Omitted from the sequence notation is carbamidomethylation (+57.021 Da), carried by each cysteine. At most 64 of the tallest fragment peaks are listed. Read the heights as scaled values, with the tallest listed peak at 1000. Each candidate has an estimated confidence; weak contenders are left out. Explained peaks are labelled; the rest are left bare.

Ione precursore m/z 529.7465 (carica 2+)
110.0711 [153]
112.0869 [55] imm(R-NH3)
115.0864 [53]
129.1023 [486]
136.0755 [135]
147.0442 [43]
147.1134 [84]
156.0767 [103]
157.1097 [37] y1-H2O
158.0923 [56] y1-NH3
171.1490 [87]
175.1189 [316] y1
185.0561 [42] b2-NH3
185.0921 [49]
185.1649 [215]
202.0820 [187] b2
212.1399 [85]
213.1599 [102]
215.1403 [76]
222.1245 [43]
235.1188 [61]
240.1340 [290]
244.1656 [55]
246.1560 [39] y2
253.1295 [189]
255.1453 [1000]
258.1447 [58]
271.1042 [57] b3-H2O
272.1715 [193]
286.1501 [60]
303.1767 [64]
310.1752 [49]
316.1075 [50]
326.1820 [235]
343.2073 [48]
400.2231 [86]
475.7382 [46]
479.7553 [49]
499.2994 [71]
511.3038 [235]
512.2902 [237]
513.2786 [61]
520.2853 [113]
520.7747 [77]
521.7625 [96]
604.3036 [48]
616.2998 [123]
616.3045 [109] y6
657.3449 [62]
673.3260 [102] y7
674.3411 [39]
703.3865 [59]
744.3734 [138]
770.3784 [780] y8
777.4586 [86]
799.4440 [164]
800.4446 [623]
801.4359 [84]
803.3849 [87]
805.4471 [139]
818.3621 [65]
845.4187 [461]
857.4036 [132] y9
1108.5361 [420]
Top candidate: NSSPGPGSEAR
Certainty: 0.99
Next best: -
Formula: C41H67N15O18
Error: -0.4 ppm
Cleavages seen: 6 of 10
Organism: Homo sapiens
Observed mass: 1057.478 Da

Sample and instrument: The sample analysed here came from Homo sapiens. Sample details: strain: HEK293T; material: cell lysate immunoprecipitate; genotype: overexpression of tagged ZMYND8, ubiquitin and SPOP. Digestion: trypsin. The measurements were made on LTQ Orbitrap Elite. Fragments with a clear isotope pattern were recalculated as singly charged ions.